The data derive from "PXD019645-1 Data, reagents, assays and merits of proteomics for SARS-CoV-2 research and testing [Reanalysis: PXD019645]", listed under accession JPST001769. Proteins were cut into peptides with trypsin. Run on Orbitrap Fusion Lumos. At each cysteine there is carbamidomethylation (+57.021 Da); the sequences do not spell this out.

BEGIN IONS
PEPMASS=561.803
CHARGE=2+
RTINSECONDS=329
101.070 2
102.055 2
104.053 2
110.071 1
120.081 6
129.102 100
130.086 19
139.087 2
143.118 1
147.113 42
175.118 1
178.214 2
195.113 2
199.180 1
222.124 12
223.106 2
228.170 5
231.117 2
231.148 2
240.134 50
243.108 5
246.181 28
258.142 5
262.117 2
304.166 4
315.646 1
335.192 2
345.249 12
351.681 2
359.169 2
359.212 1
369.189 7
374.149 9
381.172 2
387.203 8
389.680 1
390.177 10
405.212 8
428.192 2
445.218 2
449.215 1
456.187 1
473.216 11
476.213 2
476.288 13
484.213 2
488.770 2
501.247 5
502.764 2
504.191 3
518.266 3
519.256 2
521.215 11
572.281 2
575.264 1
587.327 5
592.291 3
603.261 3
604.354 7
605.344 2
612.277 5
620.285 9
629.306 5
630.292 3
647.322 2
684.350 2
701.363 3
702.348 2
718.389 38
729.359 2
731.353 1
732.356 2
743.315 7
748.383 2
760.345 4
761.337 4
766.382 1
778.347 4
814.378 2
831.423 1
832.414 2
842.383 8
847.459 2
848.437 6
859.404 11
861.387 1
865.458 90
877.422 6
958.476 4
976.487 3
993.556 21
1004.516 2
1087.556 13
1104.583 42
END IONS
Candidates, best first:
  EKFNQMVVK, probability 99%
Modified residues: none | Bonds covered: 8 of 8 | Observed mass: 1121.591 Da | Stretches of unproven order: none
Peak identities:
m/z 101.07: imm Q
m/z 102.06: a1
m/z 104.05: imm M
m/z 120.08: imm F
m/z 129.10: y1-H2O
m/z 130.09: y1-NH3
m/z 147.11: y1
m/z 228.17: y2-H2O
m/z 231.12: internal MV
m/z 240.13: b2-H2O
m/z 243.11: internal NQ
m/z 246.18: y2
m/z 258.14: b2
m/z 262.12: internal FN
m/z 315.65: b5-NH3++
m/z 345.25: y3
m/z 374.15: internal NQM
m/z 387.20: b3-H2O
m/z 389.68: b6++
m/z 390.18: internal FNQ
m/z 405.21: b3
m/z 473.22: internal NQMV
m/z 476.29: y4
m/z 488.77: y8-NH3++
m/z 501.25: b4-H2O
m/z 519.26: b4
m/z 521.22: internal FNQM
m/z 629.31: b5-H2O
m/z 630.29: b5-NH3
m/z 701.36: y6-NH3
m/z 718.39: y6
m/z 760.35: b6-H2O
m/z 778.35: b6
m/z 848.44: y7-NH3
m/z 859.40: b7-H2O
m/z 865.46: y7
m/z 877.42: b7
m/z 958.48: b8-H2O
m/z 976.49: b8
m/z 993.56: y8